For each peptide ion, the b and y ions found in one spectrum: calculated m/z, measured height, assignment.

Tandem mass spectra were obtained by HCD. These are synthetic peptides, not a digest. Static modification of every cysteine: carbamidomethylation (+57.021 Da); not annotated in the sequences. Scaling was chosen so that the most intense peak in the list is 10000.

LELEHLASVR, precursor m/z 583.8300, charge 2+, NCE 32
243.134, 10000 [b2]
682.399, 9302 [y6]
545.341, 7798 [y5]
341.703, 7402 [y6^2]
432.257, 6899 [y4]
811.442, 6099 [y7]
924.526, 6099 [y8]
462.767, 6001 [y8^2]
527.288, 3501 [y9^2]
175.119, 2000 [y1]
361.219, 1801 [y3]
406.225, 1700 [y7^2]
622.320, 1700 [b5]
356.218, 1500 [b3]
1053.569, 1100 [y9]
735.404, 900 [b6]
274.187, 400 [y2]
485.261, 400 [b4]
806.441, 400 [b7]
893.473, 200 [b8]

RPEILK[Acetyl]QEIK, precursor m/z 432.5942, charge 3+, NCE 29
496.288, 10000 [b4]
383.204, 9399 [b3]
687.404, 7300 [y5]
517.298, 3401 [y4]
147.113, 3101 [y1]
609.372, 2900 [b5]
800.488, 2500 [y6]
254.161, 2300 [b2]
260.197, 2100 [y2]
389.239, 1200 [y3]
400.747, 900 [y6^2]
390.242, 800 [b6^2]
779.477, 800 [b6]
344.205, 500 [y5^2]
1036.579, 400 [b8]
518.793, 200 [b8^2]
907.536, 200 [b7]
454.272, 100 [b7^2]

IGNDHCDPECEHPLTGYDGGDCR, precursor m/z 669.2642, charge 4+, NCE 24
916.870, 10000 [b16^2]
679.246, 7500 [y6]
564.219, 7100 [y5]
335.150, 3899 [y2]
854.322, 3401 [y22^3]
998.402, 3401 [b17^2]
340.127, 2800 [y6^2]
507.198, 2800 [y4]
812.299, 2700 [b7]
406.653, 2500 [b7^2]
282.613, 2200 [y5^2]
450.177, 1899 [y3]
1055.915, 1899 [b18^2]
931.875, 1801 [y16^2]
888.359, 1700 [b15^2]
704.279, 1600 [b18^3]
837.835, 1400 [b14^2]
818.828, 1000 [y14^2]
254.103, 900 [y4^2]
421.659, 900 [y7^2]
611.582, 900 [b16^3]
732.767, 900 [b12^2]
1000.379, 900 [y9]
605.761, 800 [y11^2]
171.113, 700 [b2]
835.315, 600 [y21^3]
899.331, 600 [y8]
989.389, 600 [y17^2]
1210.516, 500 [y11]
592.575, 400 [b15^3]
697.272, 400 [b6]
723.286, 400 [b19^3]
1069.404, 400 [y18^2]
1084.426, 400 [b19^2]
175.119, 300 [y1]

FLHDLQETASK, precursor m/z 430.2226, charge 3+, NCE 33
513.246, 10000 [b4]
234.145, 9302 [y2]
406.230, 6499 [y4]
305.182, 5498 [y3]
535.272, 4900 [y5]
626.330, 3701 [b5]
147.113, 3401 [y1]
398.219, 3000 [b3]
257.126, 2300 [b4^2]
514.754, 1200 [y9^2]
754.388, 1000 [b6]
891.442, 800 [y8]
663.331, 700 [y6]
203.618, 400 [y4^2]
377.698, 400 [b6^2]
776.415, 300 [y7]
883.431, 300 [b7]
261.160, 200 [b2]
313.668, 200 [b5^2]
571.296, 200 [y10^2]
199.613, 100 [b3^2]

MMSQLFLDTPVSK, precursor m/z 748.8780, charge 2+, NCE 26
906.493, 10000 [y8]
1234.668, 5601 [y11]
1019.577, 5200 [y9]
759.425, 5098 [y7]
430.266, 3301 [y4]
263.088, 3201 [b2]
531.314, 2900 [y5]
646.341, 2900 [y6]
591.263, 1700 [b5]
234.145, 1200 [y2]
478.179, 1200 [b4]
1147.636, 1200 [y10]
350.120, 900 [b3]
147.113, 600 [y1]
617.838, 500 [y11^2]
738.331, 500 [b6]
1365.708, 500 [y12]
851.415, 400 [b7]

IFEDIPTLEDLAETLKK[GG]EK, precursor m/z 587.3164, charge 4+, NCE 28
709.380, 10000 [y11^2]
576.984, 5898 [y14^3]
765.922, 5298 [y12^2]
644.859, 5200 [y10^2]
587.346, 4399 [y9^2]
816.446, 3899 [y13^2]
618.313, 3701 [b5]
505.229, 3501 [b4]
864.973, 3201 [y14^2]
261.160, 2100 [b2]
530.803, 1700 [y8^2]
510.951, 600 [y12^3]
518.293, 600 [y3]
646.388, 600 [y4]
495.285, 500 [y7^2]
860.520, 500 [y6]
1060.600, 500 [y8]
147.113, 400 [y1]
390.202, 400 [b3]
989.563, 400 [y7]
430.764, 300 [y6^2]
929.498, 300 [b8]
391.899, 200 [y9^3]
691.037, 200 [b17^3]
715.366, 200 [b6]
759.472, 200 [y5]
979.028, 200 [y16^2]

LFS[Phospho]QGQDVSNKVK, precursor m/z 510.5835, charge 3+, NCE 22
635.295, 10000 [y11^2]
708.830, 4500 [y12^2]
575.351, 3899 [y5]
261.160, 2700 [b2]
856.324, 2300 [b7]
337.713, 1600 [y6^2]
487.767, 1600 [y9^2]
789.446, 1400 [y7]
551.796, 1200 [y10^2]
395.227, 1000 [y7^2]
674.420, 600 [y6]
147.113, 500 [y1]
459.256, 500 [y8^2]

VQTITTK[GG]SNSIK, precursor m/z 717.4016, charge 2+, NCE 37
228.134, 10000 [b2]
992.537, 9902 [y8]
548.304, 6099 [y5]
1206.669, 5698 [y10]
329.182, 4700 [b3]
891.489, 4099 [y7]
790.442, 3101 [y6]
1105.621, 2900 [y9]
147.113, 2100 [y1]
461.272, 2100 [y4]
260.197, 1000 [y2]
347.229, 900 [y3]
644.349, 900 [b11^2]
446.248, 300 [y7^2]
496.772, 300 [y8^2]
1334.727, 300 [y11]

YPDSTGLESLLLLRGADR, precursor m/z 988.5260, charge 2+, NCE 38
800.954, 10000 [y15^2]
175.119, 7300 [y1]
418.204, 2100 [y4]
906.994, 2100 [y17^2]
858.468, 1700 [y16^2]
376.150, 1100 [b3]
757.438, 900 [y14^2]
706.915, 600 [y13^2]
1801.933, 600 [b17]
261.123, 500 [b2]
463.182, 500 [b4]
678.404, 400 [y12^2]
290.146, 300 [y2]
621.862, 300 [y11^2]
863.378, 300 [b8]
1113.674, 300 [y10]
574.306, 200 [y5]
1558.848, 200 [b14]
361.183, 100 [y3]
621.251, 100 [b6]
734.336, 100 [b7]
1242.716, 100 [y11]

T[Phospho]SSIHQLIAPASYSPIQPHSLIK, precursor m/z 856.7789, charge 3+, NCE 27
1032.620, 10000 [y9]
516.814, 5698 [y9^2]
694.425, 5098 [y6]
1119.652, 4099 [y10]
769.422, 3301 [y14^2]
1031.492, 3301 [b9]
560.330, 3000 [y10^2]
804.941, 1700 [y15^2]
822.483, 1100 [y7]
960.455, 1100 [b8]
1282.715, 1000 [y11]
1369.747, 1000 [y12]
147.113, 900 [y1]
685.377, 800 [y12^2]
935.567, 800 [y8]
460.313, 700 [y4]
641.861, 700 [y11^2]
1537.837, 700 [y14]
768.858, 500 [b14^2]
1050.584, 500 [y19^2]
260.197, 400 [y2]
861.483, 400 [y16^2]
982.054, 400 [y18^2]
1199.582, 400 [b11]
1211.612, 400 [b22^2]